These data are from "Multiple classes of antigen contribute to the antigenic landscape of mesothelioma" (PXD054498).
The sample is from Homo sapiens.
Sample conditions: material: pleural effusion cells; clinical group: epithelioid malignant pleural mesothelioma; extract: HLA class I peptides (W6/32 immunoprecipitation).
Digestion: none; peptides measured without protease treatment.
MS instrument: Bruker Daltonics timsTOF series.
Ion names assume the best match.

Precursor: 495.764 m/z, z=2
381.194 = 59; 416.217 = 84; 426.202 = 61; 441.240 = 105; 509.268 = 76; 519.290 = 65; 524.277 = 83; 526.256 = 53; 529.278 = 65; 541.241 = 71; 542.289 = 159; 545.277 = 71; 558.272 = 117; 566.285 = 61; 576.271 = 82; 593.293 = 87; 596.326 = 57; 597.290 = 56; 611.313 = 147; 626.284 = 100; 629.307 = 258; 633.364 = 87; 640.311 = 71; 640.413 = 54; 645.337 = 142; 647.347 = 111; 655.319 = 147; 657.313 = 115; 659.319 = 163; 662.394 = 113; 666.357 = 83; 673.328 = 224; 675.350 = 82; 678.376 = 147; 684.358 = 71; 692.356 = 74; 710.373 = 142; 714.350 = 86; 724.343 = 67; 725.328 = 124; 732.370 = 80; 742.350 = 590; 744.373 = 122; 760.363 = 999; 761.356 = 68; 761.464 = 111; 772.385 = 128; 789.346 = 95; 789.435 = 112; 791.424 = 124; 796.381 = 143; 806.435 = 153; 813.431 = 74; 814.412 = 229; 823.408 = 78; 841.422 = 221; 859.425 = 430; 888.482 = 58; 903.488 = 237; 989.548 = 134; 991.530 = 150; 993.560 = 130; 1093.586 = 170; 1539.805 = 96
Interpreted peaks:
- 678.376: y6
- 806.435: y7
- 903.488: y8
- 441.240: b4
- 542.289: b5
- 673.328: b6
- 760.363: b7
- 859.425: b8
- 524.277: b5-18
- 655.319: b6-18
- 742.350: b7-18
- 841.422: b8-18
- 645.337: a6
- 732.370: a7
- 761.356: b7 M+1
Top hit: SPQKTMSVL
Confidence: firm, 99%
Alternatives: nothing close
Mods: none
Chemical formula: C42H75N11O14S
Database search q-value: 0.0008
Protein's organism: Homo sapiens
Precursor neutral mass: 989.513 Da